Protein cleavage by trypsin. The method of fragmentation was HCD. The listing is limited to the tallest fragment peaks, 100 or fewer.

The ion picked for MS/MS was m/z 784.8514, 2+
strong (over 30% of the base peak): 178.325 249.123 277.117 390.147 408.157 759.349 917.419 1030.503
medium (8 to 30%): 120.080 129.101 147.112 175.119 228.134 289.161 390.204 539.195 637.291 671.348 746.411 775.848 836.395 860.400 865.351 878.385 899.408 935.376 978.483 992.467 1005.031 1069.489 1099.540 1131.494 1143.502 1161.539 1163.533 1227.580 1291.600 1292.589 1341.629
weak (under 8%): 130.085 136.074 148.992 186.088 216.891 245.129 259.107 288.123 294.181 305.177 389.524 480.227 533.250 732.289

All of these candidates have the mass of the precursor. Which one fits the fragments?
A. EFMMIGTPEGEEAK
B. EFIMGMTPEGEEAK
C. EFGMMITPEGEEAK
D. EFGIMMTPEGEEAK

Option A: EFMMIGTPEGEEAK.

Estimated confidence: firm
Peak identities: 120.080 imm(F), 129.101 y(1)-H2O, 130.085 y(1)-NH3, 147.112 y(1), 245.129 internal-MI, 249.123 a(2), 259.107 b(2)-H2O, 277.117 b(2), 390.147 b(3)-H2O, 408.157 b(3), 533.250 y(5), 539.195 b(4), 759.349 y(7), 775.848 precursor-H2O²⁺, 860.400 y(8), 899.408 y(9)-H2O, 917.419 y(9), 1030.503 y(10), 1161.539 y(11), 1292.589 y(12)